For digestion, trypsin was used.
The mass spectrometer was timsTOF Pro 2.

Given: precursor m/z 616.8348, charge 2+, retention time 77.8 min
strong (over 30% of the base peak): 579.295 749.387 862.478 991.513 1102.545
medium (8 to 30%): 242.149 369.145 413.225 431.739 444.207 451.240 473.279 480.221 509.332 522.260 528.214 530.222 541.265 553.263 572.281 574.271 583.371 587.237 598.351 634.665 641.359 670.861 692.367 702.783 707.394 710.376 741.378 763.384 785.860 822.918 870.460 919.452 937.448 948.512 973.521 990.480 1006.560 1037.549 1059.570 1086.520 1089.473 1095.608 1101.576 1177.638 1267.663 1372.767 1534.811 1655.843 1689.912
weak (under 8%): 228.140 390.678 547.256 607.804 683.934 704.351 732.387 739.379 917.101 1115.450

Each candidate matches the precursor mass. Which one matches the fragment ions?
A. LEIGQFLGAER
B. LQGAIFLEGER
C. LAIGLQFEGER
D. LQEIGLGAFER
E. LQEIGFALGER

Candidate D: LQEIGLGAFER.

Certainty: 99%
Annotated peaks: 242.149 (b2), 431.739 (y8^2), 522.260 (y4), 579.295 (y5), 692.367 (y6), 749.387 (y7), 862.478 (y8), 991.513 (y9), 1101.576 (y10-18), 1102.545 (y10-17)